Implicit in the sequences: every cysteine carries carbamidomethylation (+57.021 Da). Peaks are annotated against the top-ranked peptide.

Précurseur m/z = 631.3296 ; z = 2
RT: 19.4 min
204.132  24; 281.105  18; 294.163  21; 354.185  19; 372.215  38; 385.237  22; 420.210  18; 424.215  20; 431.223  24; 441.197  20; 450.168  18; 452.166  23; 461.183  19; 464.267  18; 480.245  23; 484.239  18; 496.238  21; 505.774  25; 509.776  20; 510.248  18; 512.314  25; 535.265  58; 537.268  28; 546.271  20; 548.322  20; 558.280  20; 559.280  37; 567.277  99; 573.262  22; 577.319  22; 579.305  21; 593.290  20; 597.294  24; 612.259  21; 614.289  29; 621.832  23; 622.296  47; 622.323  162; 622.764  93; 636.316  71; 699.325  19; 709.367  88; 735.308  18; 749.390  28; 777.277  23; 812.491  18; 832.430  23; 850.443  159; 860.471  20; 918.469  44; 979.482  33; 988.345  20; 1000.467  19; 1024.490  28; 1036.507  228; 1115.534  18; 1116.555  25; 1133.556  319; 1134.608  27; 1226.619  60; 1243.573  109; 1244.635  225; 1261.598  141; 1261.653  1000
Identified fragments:
m/z 535.265: y4
m/z 636.316: y5 +T
m/z 749.390: y6 +L
m/z 850.443: y7 +T
m/z 979.482: y8 +E
m/z 1036.507: y9 +G
m/z 1133.556: y10 +P
m/z 567.277: y10^2
m/z 464.267: b9^2
m/z 832.430: y7-18
m/z 510.248: y9-17^2
m/z 1115.534: y10-18
m/z 558.280: y10-18^2
m/z 496.238: b5-17
m/z 622.323: parent-18^2
m/z 1261.653: parent
Peptide candidates:
#1 KPGETLTLSCR	0.99
Calculated monoisotopic mass: 1260.6496 Da
Mass error: -3.9 ppm
Matched intensity: 57%
Cleavages seen: 8 of 10
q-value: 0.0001
Neutral mass: 1260.645 Da
Order taken from the database: L8-S9, C10-R11

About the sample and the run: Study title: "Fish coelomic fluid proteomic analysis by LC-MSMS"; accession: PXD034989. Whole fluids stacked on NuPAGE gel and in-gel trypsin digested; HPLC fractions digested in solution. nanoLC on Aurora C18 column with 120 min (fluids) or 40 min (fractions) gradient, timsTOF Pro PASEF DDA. Proteins were cut into peptides with trypsin. Acquisition instrument: timsTOF Pro.